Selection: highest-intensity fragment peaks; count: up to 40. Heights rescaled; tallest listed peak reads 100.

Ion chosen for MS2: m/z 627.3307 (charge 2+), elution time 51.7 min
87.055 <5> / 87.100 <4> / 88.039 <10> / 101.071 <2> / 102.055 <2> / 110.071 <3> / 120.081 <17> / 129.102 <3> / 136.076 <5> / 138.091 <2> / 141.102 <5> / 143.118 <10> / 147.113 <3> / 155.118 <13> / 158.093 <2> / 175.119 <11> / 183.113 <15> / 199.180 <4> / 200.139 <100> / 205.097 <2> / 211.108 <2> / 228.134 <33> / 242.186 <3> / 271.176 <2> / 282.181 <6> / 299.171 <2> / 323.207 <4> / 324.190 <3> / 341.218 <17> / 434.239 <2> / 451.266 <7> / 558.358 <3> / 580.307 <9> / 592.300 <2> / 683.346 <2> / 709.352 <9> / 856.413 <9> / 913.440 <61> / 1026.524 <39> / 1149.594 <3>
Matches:
1. NLLGFEEYLR (99%)
PTMs: none; Elemental formula: C58H88N14O17; Explained intensity: 78%; Backbone bonds with an ion: 7 of 9; Observed mass: 1252.647 Da
Fragment matches: a1 (87.06) | imm. E (102.06) | imm. F (120.08) | imm. Y (136.08) | y1-NH3 (158.09) | y1 (175.12) | a2 (200.14) | internal-GF (205.10) | b2-NH3 (211.11) | b2 (228.13) | y2-NH3 (271.18) | b3-H2O (323.21) | b3-NH3 (324.19) | b3 (341.22) | y3-NH3 (434.24) | y3 (451.27) | y4 (580.31) | y5 (709.35) | y6 (856.41) | y7 (913.44) | y8 (1026.52)

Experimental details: The sample: organism: Helicobacter pylori. The protease used was trypsin.